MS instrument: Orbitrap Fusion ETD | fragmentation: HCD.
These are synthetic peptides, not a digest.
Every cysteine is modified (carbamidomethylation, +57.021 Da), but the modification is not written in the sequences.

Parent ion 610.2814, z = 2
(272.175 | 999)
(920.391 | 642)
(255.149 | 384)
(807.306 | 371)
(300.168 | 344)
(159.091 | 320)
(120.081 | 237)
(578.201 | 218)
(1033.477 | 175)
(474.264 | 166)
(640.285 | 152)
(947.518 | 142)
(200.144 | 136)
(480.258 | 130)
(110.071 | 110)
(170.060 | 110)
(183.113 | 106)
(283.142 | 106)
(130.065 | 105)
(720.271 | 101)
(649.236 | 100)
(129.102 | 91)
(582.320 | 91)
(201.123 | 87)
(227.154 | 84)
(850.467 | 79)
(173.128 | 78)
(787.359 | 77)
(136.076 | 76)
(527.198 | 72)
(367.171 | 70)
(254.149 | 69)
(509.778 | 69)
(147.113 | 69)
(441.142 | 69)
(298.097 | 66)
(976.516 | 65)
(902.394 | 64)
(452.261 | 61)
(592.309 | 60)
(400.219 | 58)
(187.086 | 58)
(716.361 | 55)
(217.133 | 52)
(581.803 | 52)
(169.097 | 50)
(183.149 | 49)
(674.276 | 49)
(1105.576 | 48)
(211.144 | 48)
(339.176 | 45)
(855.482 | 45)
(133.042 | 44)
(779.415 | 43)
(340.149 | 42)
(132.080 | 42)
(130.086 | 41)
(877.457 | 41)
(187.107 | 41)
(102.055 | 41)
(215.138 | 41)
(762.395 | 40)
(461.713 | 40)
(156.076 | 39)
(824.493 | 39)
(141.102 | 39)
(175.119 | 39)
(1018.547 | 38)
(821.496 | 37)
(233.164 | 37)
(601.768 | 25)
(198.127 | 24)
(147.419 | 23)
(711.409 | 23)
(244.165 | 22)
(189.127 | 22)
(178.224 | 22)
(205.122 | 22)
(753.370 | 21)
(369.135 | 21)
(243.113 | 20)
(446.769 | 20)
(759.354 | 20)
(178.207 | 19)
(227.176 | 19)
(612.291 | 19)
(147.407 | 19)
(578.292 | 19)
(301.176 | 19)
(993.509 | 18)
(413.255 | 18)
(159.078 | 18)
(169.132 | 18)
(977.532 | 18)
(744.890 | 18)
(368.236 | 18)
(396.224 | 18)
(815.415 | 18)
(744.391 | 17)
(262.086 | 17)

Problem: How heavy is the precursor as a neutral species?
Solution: 1218.548 Da, from (m/z − 1.00728) × 2.

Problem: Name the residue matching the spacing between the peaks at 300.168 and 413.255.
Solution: Observed difference: 113.087. Matching residue: leucine or isoleucine (L/I). Residue mass: 113.084.

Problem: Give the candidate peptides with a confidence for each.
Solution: {"WLLSAAHCFD": "99%"}

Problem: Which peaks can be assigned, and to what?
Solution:
a2 272.18
y8 920.39
y7 807.31
b2 300.17
imm(W) 159.09
imm(F) 120.08
y4 578.20
y9 1033.48
imm(H) 110.07
LS-H2O internal 183.11
y6 720.27
y5 649.24
LS internal 201.12
LS-CO internal 173.13
SAAH internal 367.17
y3 441.14
HC internal 298.10
imm(C(cam)) 133.04
b7 779.42
p-NH3^2+ 601.77
AHC internal 369.14
LL internal 227.18
b2 M+1 301.18
b3 413.26
SA internal 159.08

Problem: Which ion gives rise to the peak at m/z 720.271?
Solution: mz=720.271; ion=y6; description=the last 6 residues (AAHCFD), charge 1+

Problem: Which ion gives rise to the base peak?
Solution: The annotation at m/z 272.175 is a2, which stands for the first 2 residues (WL), charge 1+, minus CO.